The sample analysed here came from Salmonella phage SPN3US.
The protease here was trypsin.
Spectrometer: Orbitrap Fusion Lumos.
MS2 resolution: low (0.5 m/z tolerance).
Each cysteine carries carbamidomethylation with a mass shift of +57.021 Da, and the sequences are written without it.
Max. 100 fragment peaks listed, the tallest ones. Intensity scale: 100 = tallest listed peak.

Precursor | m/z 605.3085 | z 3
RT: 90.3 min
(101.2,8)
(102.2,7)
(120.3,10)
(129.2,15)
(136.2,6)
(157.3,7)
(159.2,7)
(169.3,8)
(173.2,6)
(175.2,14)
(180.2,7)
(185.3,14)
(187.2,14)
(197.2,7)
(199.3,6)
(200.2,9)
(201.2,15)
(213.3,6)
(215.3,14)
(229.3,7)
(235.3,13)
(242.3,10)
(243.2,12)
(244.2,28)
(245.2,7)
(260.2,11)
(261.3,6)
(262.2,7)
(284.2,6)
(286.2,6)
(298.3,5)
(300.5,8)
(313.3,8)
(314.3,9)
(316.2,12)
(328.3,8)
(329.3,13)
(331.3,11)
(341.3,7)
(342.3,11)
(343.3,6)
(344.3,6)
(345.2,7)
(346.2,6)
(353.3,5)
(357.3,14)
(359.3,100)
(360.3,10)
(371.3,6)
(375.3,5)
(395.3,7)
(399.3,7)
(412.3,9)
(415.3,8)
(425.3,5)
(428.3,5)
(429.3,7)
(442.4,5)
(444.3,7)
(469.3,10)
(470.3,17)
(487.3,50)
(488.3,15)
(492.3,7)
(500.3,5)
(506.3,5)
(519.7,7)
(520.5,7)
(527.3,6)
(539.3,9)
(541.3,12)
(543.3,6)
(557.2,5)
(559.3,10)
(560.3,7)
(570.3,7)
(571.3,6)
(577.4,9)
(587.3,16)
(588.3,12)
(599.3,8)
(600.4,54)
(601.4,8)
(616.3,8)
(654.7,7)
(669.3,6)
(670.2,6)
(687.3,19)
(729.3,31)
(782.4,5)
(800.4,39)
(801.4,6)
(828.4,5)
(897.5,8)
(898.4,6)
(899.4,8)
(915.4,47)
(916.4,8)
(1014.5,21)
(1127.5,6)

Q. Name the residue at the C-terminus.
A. Residue: arginine (R).

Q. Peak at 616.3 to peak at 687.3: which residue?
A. The gap equals 71.0 and corresponds to alanine (A), which has a residue mass of 71.0.

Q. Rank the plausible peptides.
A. GADLMQALVDAELQPSR
Certainty: 99%
Runners-up: none found

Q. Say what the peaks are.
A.
a2 101.2
b2 129.2
y1 175.2
y2 262.2
a4 329.3
y3-H2O 341.3
y3-NH3 342.3
b4 357.3
y3 359.3
y3 iso1 360.3
y4-H2O 469.3
b5-H2O or y4-NH3 470.3
y4 487.3
y5 600.4
y5 iso1 601.4
b6 616.3
b7 687.3
y6 729.3
y7 or b8 800.4
b9 899.4
y8 915.4
y8 iso1 916.4
y9 or b10 1014.5
y10 1127.5

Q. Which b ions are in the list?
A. b2, b4, b6, b7 and b9.

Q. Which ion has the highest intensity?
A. m/z 359.3 is assigned as y3, that is, the last 3 residues (PSR), charge 1+.

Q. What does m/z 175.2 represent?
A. m/z 175.2 is identified as y1, representing the last residue (R), charge 1+.